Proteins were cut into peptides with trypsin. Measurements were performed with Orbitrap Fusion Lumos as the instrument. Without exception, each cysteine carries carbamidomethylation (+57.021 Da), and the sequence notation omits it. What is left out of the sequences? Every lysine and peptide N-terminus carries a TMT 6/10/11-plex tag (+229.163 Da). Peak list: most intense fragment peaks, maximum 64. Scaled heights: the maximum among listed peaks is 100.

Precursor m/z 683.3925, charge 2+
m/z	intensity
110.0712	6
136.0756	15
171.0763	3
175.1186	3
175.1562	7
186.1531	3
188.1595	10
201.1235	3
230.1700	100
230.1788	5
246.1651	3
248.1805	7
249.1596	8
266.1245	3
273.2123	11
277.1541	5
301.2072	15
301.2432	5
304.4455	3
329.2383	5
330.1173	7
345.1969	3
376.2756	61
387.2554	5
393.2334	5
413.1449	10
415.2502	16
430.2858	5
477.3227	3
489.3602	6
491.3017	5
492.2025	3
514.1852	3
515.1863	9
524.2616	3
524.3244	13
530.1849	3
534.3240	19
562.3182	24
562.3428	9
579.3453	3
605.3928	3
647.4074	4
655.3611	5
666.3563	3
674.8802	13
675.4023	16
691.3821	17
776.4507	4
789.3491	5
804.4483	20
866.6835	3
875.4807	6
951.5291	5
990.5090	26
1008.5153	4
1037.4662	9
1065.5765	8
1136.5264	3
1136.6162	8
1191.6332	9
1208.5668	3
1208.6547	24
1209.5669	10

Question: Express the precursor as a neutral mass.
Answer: Applying (m/z − 1.00728) × 2 yields 1364.770 Da.

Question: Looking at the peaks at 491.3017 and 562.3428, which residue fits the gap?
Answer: The difference is 71.0411, which corresponds to alanine (A), residue mass 71.0371.

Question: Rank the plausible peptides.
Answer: ANFIEADK (99%)

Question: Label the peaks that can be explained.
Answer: 230.1700 = tag ion; 273.2123 = a1; 301.2072 = b1; 376.2756 = y1; 387.2554 = a2; 415.2502 = b2; 491.3017 = y2; 534.3240 = a3; 562.3182 = b3; 562.3428 = y3; 647.4074 = a4; 674.8802 = p-NH3^2+; 675.4023 = b4; 691.3821 = y4; 776.4507 = a5; 804.4483 = b5; 875.4807 = b6; 951.5291 = y6; 990.5090 = b7; 1065.5765 = y7

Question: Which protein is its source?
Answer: Brefeldin A-inhibited guanine nucleotide-exchange protein 2 (Arfgef2, A2A5R2), residues 60 to 67.

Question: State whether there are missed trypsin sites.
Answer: Missed sites: 0.

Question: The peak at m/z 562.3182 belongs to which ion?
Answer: m/z 562.3182 = b3; the first 3 residues (ANF), charge 1+.